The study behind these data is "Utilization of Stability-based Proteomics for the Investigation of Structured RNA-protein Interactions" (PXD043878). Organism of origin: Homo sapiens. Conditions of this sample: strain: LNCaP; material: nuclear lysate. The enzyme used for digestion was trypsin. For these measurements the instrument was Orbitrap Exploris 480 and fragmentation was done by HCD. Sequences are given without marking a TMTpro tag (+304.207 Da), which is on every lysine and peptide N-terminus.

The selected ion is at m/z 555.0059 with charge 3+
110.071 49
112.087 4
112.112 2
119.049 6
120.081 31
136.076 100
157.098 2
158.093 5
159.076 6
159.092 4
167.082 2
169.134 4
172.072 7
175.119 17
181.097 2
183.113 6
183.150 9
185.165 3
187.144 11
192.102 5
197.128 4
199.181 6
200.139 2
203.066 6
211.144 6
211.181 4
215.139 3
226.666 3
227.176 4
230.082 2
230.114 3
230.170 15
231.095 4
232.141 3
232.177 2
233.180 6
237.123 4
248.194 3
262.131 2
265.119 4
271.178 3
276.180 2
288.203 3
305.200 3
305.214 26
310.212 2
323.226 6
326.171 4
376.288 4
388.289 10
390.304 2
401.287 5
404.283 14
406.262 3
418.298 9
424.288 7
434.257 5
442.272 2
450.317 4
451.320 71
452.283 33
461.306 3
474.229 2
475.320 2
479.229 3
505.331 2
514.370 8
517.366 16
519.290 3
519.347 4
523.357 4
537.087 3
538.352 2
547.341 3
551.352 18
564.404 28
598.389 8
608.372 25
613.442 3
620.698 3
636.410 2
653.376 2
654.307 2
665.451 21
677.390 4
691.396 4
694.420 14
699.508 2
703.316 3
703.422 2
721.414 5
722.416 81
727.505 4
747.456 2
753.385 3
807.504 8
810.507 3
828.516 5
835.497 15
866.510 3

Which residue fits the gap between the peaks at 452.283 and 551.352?
The distance between the peaks is 99.069, which fits the residue mass of valine (V), 99.068.

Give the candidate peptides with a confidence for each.
FVGNIYTLK, very high

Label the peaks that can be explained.
451.32: y1 | 564.40: y2 | 665.45: y3 | 828.52: y4 | 452.28: b1 | 551.35: b2 | 608.37: b3 | 722.42: b4 | 835.50: b5 | 810.51: y4-H2O | 424.29: a1 | 523.36: a2 | 694.42: a4 | 807.50: a5 | 157.10: internal VG | 172.07: internal GN | 187.14: internal TL-CO | 197.13: internal TL-H2O | 215.14: internal TL | 237.12: internal YT-CO | 265.12: internal YT | 120.08: immonium F | 136.08: immonium Y | 305.21: cleaved tag

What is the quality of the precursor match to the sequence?
Calculated m/z: 555.0073; error: -2.6 ppm.